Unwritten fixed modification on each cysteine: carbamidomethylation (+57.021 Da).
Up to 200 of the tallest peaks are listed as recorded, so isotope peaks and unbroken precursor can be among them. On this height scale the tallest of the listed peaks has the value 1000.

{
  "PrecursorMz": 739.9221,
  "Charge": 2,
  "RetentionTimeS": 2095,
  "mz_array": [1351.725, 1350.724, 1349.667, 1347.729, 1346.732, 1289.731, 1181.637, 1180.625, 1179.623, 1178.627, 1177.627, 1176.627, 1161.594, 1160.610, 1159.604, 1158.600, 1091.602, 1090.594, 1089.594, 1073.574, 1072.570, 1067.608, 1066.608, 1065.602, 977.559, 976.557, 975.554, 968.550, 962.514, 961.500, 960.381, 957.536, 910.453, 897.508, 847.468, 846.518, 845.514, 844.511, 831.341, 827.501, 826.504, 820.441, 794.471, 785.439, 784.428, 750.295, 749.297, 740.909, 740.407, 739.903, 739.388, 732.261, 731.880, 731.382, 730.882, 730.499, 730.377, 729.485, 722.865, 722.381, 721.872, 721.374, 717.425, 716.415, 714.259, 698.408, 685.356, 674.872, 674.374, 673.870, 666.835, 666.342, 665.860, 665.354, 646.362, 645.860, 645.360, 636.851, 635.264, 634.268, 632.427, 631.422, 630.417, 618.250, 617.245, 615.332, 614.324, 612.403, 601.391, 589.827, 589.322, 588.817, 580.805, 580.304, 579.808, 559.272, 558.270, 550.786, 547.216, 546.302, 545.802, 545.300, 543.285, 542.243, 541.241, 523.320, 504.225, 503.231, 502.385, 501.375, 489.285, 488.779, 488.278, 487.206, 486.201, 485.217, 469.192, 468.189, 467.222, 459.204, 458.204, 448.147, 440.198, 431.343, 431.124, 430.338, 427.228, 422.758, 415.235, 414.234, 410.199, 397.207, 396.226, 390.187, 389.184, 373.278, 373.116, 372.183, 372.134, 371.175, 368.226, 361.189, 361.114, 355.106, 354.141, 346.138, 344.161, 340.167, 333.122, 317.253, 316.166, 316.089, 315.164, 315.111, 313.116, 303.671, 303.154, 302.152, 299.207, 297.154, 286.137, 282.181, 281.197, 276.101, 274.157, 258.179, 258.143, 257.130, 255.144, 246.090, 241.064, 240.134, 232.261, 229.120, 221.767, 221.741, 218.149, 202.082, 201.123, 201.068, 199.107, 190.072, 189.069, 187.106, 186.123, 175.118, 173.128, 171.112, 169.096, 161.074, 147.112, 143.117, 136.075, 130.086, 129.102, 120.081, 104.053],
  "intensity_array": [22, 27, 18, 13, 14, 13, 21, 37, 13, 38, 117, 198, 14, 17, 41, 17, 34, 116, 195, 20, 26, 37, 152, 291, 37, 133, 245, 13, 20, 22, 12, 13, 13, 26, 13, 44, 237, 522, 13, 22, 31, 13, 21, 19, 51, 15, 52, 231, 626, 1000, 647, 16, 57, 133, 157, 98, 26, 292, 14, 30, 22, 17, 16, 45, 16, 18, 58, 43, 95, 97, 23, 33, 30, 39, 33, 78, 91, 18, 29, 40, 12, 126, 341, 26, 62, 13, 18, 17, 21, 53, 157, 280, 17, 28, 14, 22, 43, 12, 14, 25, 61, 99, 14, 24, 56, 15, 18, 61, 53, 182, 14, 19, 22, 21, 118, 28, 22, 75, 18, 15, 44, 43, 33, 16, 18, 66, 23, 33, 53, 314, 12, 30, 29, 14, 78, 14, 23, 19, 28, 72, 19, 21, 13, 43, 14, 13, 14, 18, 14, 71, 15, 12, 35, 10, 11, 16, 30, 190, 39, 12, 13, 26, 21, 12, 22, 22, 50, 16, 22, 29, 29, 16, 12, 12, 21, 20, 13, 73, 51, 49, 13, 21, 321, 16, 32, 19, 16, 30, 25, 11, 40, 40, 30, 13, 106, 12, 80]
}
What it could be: {"KGLDPALVAAEAAPR": 0.99}
Modified residues: none; Precursor error: +3.0 ppm; Explained intensity: 11%; Backbone bonds with an ion: 12 of 14; Measured neutral mass: 1477.830 Da; Order not shown by the fragments: A12-P14
Annotation:
175.118,y1+
543.285,y5+
614.324,y6+
685.356,y7+
784.428,y8+
897.508,y9+
968.550,y10+
1180.625,y12+
1350.724,y14+
186.123,b2+
299.207,b3+
414.234,b4+
794.471,b8+
1065.602,b11+
255.144,y2-NH3+
169.096,b2-NH3+
281.197,b3-H2O+
282.181,b3-NH3+
396.226,b4-H2O+
397.207,b4-NH3+
415.235,b4+ iso1
615.332,y6+ iso1
1066.608,b11+ iso1
1067.608,b11+ iso2
1181.637,y12+ iso1
1351.725,y14+ iso1

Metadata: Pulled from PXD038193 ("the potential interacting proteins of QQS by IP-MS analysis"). The sample derives from Arabidopsis thaliana. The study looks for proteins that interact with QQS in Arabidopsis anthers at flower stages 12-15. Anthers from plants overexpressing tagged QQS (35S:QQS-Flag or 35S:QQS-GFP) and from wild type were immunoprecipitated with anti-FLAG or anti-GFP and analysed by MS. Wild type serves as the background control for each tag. Conditions of this sample: material: anthers; time: flower stage 12-15; genotype: QQS overexpression (35S:QQS-GFP); extract: anti-GFP immunoprecipitation. Digestion was done with trypsin. Instrument = LTQ; fragmentation = HCD.